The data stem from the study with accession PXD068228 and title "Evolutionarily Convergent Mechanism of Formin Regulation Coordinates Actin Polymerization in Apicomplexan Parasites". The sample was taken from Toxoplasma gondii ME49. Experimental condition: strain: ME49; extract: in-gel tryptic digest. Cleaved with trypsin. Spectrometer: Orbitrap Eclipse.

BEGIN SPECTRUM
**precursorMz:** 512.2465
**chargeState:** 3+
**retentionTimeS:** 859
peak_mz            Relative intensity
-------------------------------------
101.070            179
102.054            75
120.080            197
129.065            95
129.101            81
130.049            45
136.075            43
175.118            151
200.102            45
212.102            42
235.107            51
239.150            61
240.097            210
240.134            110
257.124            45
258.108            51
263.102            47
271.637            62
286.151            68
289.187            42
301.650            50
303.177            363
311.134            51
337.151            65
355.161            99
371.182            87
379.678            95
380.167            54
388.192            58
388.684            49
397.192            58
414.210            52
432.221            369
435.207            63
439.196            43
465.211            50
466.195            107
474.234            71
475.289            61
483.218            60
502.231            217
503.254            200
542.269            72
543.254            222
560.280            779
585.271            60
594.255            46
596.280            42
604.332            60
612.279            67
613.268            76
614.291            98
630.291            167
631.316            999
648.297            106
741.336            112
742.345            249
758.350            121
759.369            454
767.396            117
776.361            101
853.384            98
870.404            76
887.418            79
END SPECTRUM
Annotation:
175.12 → y1
303.18 → y2
432.22 → y3
560.28 → y4
631.32 → y5
759.37 → y6
887.42 → y7
648.30 → b5
776.36 → b6
388.68 → b6 2+
286.15 → y2-NH3
414.21 → y3-H2O
542.27 → y4-H2O
543.25 → y4-NH3
271.64 → y4-H2O 2+
614.29 → y5-NH3
742.35 → y6-NH3
371.18 → y6-H2O 2+
870.40 → y7-NH3
435.21 → y7-H2O 2+
239.15 → b2-H2O
240.13 → b2-NH3
120.08 → b2-H2O 2+
355.16 → b3-NH3
502.23 → b4-NH3
630.29 → b5-H2O
758.35 → b6-H2O
379.68 → b6-H2O 2+
380.17 → b6-NH3 2+
101.07 → a1
200.10 → int. QA
235.11 → int. DF-CO
240.10 → int. EQ-H2O
257.12 → int. QQ
258.11 → int. EQ
263.10 → int. DF
102.05 → immonium E
ID: QKDFEQQAQEQR, 99%
PTMs: none
Formula: C63H99N21O24
Error: +0.3 ppm
Bond coverage: 7 of 11
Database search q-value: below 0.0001
Protein: Eukaryotic initiation factor-3 subunit 10, putative (TGME49_201680, S8GP08)
Species: Toxoplasma gondii
Order not shown by the fragments: Q1-E5